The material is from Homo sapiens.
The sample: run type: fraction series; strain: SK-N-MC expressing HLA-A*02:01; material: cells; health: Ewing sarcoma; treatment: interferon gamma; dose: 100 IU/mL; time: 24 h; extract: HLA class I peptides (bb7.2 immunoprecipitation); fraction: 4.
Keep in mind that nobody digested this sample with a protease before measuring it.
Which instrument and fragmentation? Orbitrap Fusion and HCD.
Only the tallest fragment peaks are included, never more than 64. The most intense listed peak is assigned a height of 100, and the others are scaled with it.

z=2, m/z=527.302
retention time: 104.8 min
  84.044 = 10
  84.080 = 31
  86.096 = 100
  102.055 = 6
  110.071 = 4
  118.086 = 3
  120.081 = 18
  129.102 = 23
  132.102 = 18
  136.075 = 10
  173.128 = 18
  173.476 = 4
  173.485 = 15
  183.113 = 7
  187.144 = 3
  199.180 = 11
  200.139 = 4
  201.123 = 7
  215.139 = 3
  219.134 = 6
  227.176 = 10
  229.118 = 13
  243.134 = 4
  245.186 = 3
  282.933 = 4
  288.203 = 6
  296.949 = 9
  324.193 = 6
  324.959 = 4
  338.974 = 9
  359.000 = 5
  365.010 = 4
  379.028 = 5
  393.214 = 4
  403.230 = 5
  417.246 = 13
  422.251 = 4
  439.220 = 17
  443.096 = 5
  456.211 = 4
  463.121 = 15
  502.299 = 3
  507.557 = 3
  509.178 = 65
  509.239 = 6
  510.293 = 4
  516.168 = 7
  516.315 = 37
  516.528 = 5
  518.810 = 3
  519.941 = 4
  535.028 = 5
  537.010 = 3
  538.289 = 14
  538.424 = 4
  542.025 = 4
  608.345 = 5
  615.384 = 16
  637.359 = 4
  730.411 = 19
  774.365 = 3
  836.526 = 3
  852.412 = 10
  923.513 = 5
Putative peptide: (pyro)-QVLDVVERL
Posterior probability: 99%
Molecular formula: C47H80N12O15 | Monoisotopic mass: 1052.5866 Da | Intensity explained: 41% | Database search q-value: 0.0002 | Source protein: Laminin subunit beta-2 (LAMB2, P55268) | Protein positions: 577-585 | Species: Homo sapiens | Neutral mass: 1052.589 Da | Residues whose order the peaks leave open: Q1-V2
Interpreted peaks: 84.044 is a(1), 86.096 is immonium L/I, 102.055 is immonium E, 132.102 is y(1), 183.113 is a(2), 288.203 is y(2), 324.193 is b(3), 417.246 is y(3), 422.251 is y(7)^2, 439.220 is b(4), 510.293 is a(5), 516.315 is y(4), 538.289 is b(5), 615.384 is y(5), 637.359 is b(6), 730.411 is y(6)